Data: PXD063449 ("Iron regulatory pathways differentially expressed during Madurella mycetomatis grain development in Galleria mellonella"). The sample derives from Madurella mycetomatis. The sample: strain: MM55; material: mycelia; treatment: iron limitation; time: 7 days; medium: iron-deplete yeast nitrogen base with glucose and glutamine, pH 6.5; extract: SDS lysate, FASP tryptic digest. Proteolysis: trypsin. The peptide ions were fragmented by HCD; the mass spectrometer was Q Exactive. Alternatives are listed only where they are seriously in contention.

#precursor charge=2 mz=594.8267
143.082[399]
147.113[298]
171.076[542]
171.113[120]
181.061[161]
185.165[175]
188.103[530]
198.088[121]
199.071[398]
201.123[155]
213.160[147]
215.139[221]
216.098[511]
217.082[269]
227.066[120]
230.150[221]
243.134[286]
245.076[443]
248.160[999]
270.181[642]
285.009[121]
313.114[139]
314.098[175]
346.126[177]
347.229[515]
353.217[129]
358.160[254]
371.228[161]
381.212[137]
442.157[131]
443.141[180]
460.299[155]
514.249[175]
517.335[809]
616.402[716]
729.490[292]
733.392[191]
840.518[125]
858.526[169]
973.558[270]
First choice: NTDELVGLVTK (99%)
PTMs: none | Chemical formula: C51H89N13O19 | Calculated mass: 1187.6398 Da | Mass error: -0.8 ppm | Backbone bonds with an ion: 8 of 10 | Source protein: PCI domain-containing protein (MMYC01_205542, A0A175VVC3) | Order taken from the database: N1-T2, G7-L8
Matched peaks: 147.113 y1; 171.113 int. GL; 185.165 int. LV-CO; 188.103 a2; 198.088 b2-H2O; 199.071 b2-NH3; 201.123 int. VT; 213.160 int. LV; 215.139 int. EL-CO; 216.098 b2; 217.082 int. TD; 227.066 int. DE-H2O; 230.150 y2-H2O; 243.134 int. EL; 245.076 int. DE; 248.160 y2; 270.181 int. LVG; 313.114 b3-H2O; 314.098 b3-NH3; 346.126 int. TDE; 347.229 y3; 358.160 int. DEL; 371.228 int. GLVT; 442.157 b4-H2O; 443.141 b4-NH3; 517.335 y5; 616.402 y6; 729.490 y7; 840.518 y8-H2O; 858.526 y8; 973.558 y9